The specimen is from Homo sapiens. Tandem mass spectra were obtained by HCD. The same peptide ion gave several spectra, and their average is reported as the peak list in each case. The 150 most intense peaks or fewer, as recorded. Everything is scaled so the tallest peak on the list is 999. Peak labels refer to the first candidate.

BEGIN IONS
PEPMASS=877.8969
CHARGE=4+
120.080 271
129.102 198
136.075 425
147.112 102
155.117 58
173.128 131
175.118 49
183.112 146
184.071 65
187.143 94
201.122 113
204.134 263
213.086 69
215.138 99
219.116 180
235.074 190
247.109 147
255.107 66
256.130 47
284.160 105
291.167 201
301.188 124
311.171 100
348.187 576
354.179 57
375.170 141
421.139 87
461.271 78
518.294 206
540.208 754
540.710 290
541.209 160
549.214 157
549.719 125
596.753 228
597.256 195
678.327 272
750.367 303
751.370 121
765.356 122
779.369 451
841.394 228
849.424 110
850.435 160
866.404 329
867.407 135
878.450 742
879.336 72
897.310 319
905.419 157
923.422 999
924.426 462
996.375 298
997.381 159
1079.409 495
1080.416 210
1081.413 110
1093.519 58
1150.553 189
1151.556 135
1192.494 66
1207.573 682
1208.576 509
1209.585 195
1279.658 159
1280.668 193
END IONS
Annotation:
  923.422 y10
  1207.573 y14
  348.187 y4
  1208.576 y14 13C
  1079.409 b10-H2O
  924.426 y10 13C
  779.369 y8
  866.404 y9
  897.310 b8
  996.375 b9
  678.327 y7
  204.134 y2
  1080.416 b10-H2O 13C
  518.294 y6
  291.167 y3
  129.102 y1-H2O
  1209.585 y14 13C2
  235.074 b2
  1150.553 y13
  219.116 internal VM[Oxidation]-CO
  997.381 b9 13C
  905.419 y10-H2O
  247.109 internal VM[Oxidation]
  183.112 internal VT-H2O
  867.407 y9 13C
  1151.556 y13 13C
  173.128 internal VT-CO
  201.122 internal VT
  1081.413 b10-H2O 13C2
  147.112 y1
  215.138 internal TI
  187.143 internal TI-CO
  421.139 b4
  461.271 y5
  1192.494 b11-H2O
  1093.519 y12
Ranking:
  M[Oxidation]SGEC[Carbamidomethyl]TSQVTISSVGGSAVM[Oxidation]SGGVGGGLGSTC[Carbamidomethyl]GLGSGK - 90%
Modifications: oxidation on M1, carbamidomethylation on C5, oxidation on M20 and carbamidomethylation on C32 | Formula: C137H234N42O57S4 | Theoretical neutral mass: 3507.5586 Da | Explained intensity: 61% | Backbone bonds with an ion: 17 of 37 | Protein match: Keratin, type II cytoskeletal 78 (KRT78, Q8N1N4) | Location: 424-461 | Organism: Homo sapiens | Residues whose order the peaks leave open: M1-S2, G3-E4, C5-Q8, T10-V24, G27-L28